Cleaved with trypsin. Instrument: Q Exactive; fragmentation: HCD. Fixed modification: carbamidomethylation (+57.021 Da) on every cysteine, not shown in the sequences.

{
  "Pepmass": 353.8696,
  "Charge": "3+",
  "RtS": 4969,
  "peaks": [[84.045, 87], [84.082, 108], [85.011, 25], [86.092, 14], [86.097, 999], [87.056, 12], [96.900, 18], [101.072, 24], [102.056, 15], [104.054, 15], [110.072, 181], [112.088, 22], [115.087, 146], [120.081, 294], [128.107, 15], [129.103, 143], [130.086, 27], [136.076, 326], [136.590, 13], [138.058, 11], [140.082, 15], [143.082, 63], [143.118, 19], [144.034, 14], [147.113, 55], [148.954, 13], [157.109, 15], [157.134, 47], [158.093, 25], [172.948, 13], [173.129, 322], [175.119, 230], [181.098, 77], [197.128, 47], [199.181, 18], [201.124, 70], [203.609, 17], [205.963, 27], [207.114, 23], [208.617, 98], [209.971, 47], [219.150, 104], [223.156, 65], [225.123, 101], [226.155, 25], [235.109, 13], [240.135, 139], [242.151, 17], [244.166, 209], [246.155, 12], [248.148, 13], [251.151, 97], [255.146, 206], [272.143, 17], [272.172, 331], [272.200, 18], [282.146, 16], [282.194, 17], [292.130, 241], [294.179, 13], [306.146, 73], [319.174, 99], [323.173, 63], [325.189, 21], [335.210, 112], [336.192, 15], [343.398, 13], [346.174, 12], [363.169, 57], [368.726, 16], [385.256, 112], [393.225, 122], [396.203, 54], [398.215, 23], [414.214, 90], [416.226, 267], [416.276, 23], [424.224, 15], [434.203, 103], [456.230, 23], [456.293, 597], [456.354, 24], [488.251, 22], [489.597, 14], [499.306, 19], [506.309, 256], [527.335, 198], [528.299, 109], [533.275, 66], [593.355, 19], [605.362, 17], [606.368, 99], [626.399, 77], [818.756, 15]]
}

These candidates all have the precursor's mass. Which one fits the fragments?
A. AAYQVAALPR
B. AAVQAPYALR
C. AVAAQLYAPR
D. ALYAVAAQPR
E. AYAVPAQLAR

A, namely AAYQVAALPR.

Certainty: 99%
Marked peaks: {"immonium L/I": 86.097, "y4": 456.293, "y2": 272.172, "immonium Y": 136.076, "internal YQ": 292.130, "y1": 175.119, "y2-NH3": 255.146, "y5": 527.335, "a2": 115.087, "y3": 385.256, "b4": 434.203, "immonium Q-NH3": 84.045, "y6": 626.399, "b3": 306.146, "b5": 533.275, "b2": 143.082, "internal AYQ": 363.169, "y1-NH3": 158.093, "immonium Q": 101.072, "internal AY-CO": 207.114, "immonium R-NH3": 112.088, "internal VAA": 242.151, "y1-H2O": 157.109, "y2++": 136.590, "internal AY": 235.109}